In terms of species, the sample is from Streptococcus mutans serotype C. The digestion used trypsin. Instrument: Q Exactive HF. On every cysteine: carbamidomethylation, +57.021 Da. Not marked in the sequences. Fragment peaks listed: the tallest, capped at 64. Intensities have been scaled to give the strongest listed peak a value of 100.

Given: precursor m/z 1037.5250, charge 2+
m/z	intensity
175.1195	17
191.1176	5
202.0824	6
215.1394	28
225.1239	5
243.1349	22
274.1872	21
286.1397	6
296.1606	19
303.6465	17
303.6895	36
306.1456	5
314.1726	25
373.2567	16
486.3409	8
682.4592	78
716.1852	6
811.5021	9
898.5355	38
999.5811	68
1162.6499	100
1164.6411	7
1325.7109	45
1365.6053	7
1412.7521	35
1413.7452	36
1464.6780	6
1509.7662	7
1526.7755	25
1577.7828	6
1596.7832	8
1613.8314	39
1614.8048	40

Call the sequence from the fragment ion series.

For precursor m/z 1037.5250 and charge 2+: neutral mass 2073.035 Da.

Stepping through the y ions from the C-terminus, beginning from water plus a proton (19.018):
y1 175.1195: +156.1017 = R
y2 274.1872: +99.0677 = V
y3 373.2567: +99.0695 = V
y4 486.3409: +113.0842 = L/I
y6 682.4592: +196.1183 = perhaps P + V (order unknown)
y7 811.5021: +129.0429 = E
y8 898.5355: +87.0334 = S
y9 999.5811: +101.0456 = T
y10 1162.6499: +163.0688 = Y
y11 1325.7109: +163.0610 = Y
y12 1412.7521: +87.0412 = S
y13 1526.7755: +114.0234 = N
Intact peptide (MH+) less the final y ion: 547.27 = a gap of unknown composition

b ladder, starting at 1.007 for a proton, read from the N-terminus:
b2 243.1349: +242.1276 = perhaps E + L/I, or K + N (order unknown)
b3 314.1726: +71.0377 = A

Between the cleavages of b 314.1726 and y 1526.7755, by the precursor mass: 234.10 = perhaps A + Y, or F + S, or H + P (order unknown)

Putting the steps together: [242.1276 Da]A[234.10 Da]NSYYTSE[196.1183 Da]LVVR. This is not a full sequence. L is written for L/I.

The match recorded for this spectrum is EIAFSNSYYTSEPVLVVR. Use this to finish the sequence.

Gap 242.1276 -> EI (242.127)
Gap 234.10 -> FS (234.100)
Gap 196.1183 -> PV (196.121)
Total: 2073.042 Da calculated, 2073.035 Da from the precursor.

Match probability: 99%
Explained peaks: y10 = 1162.6499, y6 = 682.4592, y9 = 999.5811, y11 = 1325.7109, y14 = 1613.8314, y8 = 898.5355, y12 iso1 = 1413.7452, y12 = 1412.7521, a2 = 215.1394, b3 = 314.1726, y13 = 1526.7755, b2 = 243.1349, y2 = 274.1872, b3-H2O = 296.1606, y1 = 175.1195, y3 = 373.2567, y7 = 811.5021, y14-NH3 = 1596.7832, y4 = 486.3409, y13-NH3 = 1509.7662, internal SN = 202.0824, b2-H2O = 225.1239, internal AFS = 306.1456